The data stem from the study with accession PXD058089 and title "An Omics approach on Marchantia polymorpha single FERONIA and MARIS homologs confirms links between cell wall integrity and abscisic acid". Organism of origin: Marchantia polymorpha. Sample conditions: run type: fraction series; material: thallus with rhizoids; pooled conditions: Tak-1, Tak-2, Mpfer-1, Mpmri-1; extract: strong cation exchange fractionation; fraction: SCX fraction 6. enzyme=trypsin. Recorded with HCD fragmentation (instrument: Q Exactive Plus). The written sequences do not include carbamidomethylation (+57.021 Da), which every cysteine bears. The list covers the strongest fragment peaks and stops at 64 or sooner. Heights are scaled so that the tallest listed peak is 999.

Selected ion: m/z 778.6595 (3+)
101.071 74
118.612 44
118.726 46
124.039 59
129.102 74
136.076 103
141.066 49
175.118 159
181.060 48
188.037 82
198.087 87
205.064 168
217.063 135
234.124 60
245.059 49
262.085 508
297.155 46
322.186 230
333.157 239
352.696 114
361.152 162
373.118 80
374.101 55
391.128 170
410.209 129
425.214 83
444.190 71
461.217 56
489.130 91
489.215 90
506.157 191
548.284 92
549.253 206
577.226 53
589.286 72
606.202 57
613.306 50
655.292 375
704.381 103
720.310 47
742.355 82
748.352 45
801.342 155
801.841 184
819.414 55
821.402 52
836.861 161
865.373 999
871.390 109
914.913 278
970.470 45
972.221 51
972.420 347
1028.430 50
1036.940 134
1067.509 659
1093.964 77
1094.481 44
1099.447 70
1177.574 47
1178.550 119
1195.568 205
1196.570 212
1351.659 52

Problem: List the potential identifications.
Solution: M(ox)NEDVGAYEPDYDDRPEFR
Assignment confidence: 99%

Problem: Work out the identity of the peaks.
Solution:
imm Y 136.08
y1 175.12
b2-64 198.09
b2-17 245.06
b2 262.09
y2 322.19
y5^2 352.70
b3-18 373.12
b3-17 374.10
b3 391.13
y6^2 410.21
b4-17 489.13
b4 506.16
y4 548.28
y8^2 549.25
internal PDYDD 606.20
y10^2 655.29
y5 704.38
y12^2 801.34
y12^2+i 801.84
y6 819.41
y13^2 836.86
y14^2 865.37
y15^2 914.91
y16^2 972.42
y17-17^2 1028.43
y17^2 1036.94
y18^2 1093.96

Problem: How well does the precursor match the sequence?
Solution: Taking 778.6587 as the calculated m/z, the error equals +1.0 ppm.

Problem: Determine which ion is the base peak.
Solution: The signal at m/z 865.373 is annotated y14^2: the last 14 residues (GAYEPDYDDRPEFR), charge 2+.

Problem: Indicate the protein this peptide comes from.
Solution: Eukaryotic translation initiation factor 3 subunit L (AXG93_977s1240, A0A176WBG8), residues 26 to 44.